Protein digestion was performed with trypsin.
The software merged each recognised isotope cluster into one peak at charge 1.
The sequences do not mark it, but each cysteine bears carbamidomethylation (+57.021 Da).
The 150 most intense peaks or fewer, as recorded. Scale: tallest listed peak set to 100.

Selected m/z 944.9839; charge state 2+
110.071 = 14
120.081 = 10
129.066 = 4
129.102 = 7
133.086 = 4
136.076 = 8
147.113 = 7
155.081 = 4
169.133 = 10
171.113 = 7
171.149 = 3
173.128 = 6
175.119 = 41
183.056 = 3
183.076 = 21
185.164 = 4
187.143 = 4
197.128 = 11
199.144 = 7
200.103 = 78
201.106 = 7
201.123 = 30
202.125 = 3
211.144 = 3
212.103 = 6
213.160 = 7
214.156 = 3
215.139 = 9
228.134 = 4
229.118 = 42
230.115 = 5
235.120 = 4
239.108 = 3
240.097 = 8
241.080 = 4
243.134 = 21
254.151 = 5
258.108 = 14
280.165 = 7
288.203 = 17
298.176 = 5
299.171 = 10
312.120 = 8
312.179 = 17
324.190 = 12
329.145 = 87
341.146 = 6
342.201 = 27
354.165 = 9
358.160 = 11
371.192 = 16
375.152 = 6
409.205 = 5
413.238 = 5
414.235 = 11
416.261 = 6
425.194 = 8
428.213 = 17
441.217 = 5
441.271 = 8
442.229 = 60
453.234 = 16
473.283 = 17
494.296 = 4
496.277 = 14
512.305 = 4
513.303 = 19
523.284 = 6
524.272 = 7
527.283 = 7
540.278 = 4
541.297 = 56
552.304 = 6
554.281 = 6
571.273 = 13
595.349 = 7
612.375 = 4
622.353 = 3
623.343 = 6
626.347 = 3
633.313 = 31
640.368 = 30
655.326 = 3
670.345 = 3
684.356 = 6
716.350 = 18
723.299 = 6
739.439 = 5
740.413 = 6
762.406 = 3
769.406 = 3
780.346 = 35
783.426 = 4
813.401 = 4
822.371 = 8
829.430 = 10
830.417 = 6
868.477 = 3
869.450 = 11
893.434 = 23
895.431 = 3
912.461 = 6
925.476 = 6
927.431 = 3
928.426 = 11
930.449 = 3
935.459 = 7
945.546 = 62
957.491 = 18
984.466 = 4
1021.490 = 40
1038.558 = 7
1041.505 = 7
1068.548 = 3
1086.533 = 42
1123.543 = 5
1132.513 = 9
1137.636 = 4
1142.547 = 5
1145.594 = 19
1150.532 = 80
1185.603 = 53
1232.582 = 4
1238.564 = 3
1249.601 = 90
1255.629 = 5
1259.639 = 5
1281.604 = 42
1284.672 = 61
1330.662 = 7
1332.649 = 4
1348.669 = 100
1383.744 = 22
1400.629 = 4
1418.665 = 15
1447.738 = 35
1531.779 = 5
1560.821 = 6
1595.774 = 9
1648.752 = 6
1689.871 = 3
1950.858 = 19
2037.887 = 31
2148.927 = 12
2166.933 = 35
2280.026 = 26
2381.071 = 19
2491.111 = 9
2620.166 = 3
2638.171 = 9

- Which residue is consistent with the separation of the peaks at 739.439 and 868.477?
  The difference is 129.038, which corresponds to glutamate (E), residue mass 129.043.

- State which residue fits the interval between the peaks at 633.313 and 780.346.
  Measured gap 147.033 versus residue mass 147.035: a match to methionine (M) with oxidation.

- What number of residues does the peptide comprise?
  16 residues long.

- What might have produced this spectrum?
  AQELVVVEQLM(+15.99)CGQLR (prob. 99%)

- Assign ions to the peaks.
  internal VV-CO at 171.149, y1 at 175.119, b2-NH3 at 183.076, internal LV-CO at 185.164, internal VV at 199.144, b2 at 200.103, b2 M+1 at 201.106, internal VE-CO at 201.123, internal VE-CO M+1 at 202.125, internal LV at 213.160, internal EL-CO at 215.139, internal VE at 229.118, internal QE-CO at 230.115, internal QE-H2O at 240.097, internal EL at 243.134, internal QE at 258.108, y2 at 288.203, internal GQL at 299.171, b3-NH3 at 312.120, internal ELV-H2O at 324.190, b3 at 329.145, internal ELV at 342.201, internal QEL at 371.192, a4 at 414.235, y3 at 416.261, internal ELVV at 441.271, b4 at 442.229, y4 at 473.283, a5 at 513.303, b5-H2O at 523.284, b5-NH3 at 524.272, b5 at 541.297, a6 at 612.375, b6-H2O at 622.353, b6-NH3 at 623.343, y5 at 633.313, b6 at 640.368, y6-CH4SO at 716.350, b7 at 739.439, y6 at 780.346, y7-CH4SO at 829.430, b8 at 868.477, y7 at 893.434, y8-CH4SO at 957.491, y8 at 1021.490, y9-CH4SO at 1086.533, y9-H2O at 1132.513, y9 at 1150.532, y10-CH4SO at 1185.603, y10-NH3 at 1232.582, y10 at 1249.601, y11-CH4SO at 1284.672, y11-H2O at 1330.662, y11 at 1348.669, y12-CH4SO at 1383.744, y12 at 1447.738, y13 at 1560.821, y14 at 1689.871